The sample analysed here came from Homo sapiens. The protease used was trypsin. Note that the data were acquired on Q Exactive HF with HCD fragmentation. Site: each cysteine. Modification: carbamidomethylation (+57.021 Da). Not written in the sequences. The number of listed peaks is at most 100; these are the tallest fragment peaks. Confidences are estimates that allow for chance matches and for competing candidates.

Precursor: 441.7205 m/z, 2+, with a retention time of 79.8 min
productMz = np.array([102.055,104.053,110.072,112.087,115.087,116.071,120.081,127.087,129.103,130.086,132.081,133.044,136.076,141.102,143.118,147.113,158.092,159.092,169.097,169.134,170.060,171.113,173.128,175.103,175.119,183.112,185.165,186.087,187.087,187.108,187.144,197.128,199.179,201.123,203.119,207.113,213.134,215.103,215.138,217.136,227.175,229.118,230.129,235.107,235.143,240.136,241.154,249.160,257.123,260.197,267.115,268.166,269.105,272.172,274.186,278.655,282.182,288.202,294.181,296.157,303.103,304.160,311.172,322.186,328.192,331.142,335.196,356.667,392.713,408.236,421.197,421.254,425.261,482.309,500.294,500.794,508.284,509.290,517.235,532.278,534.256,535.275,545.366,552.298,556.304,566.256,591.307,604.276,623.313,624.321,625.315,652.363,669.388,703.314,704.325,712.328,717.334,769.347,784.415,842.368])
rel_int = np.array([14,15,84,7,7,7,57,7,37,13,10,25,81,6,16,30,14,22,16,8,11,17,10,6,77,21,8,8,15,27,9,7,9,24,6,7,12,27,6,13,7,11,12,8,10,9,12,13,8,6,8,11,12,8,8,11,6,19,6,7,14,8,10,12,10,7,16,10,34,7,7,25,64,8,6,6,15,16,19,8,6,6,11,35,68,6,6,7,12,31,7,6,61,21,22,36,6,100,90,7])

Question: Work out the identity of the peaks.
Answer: 104.05 = Imm-M, 112.09 = Imm-R-NH3, 120.08 = Imm-F, 133.04 = Imm-C(cam), 143.12 = a(2), 158.09 = y(1)-NH3, 171.11 = b(2), 175.12 = y(1), 274.19 = y(2), 331.14 = b(3), 356.67 = y(5)++, 421.25 = y(3), 535.28 = y(4)-NH3, 552.30 = y(4), 712.33 = y(5), 769.35 = y(6)

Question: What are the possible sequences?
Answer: LGCMFVR
Estimated probability: 0.99
Other contenders: none found
Likely interfering peptide: VDLMHLR [z=2] - 215.10 = b(2), 288.20 = y(2), 425.26 = y(3), 556.30 = y(4), 669.39 = y(5), 784.42 = y(6)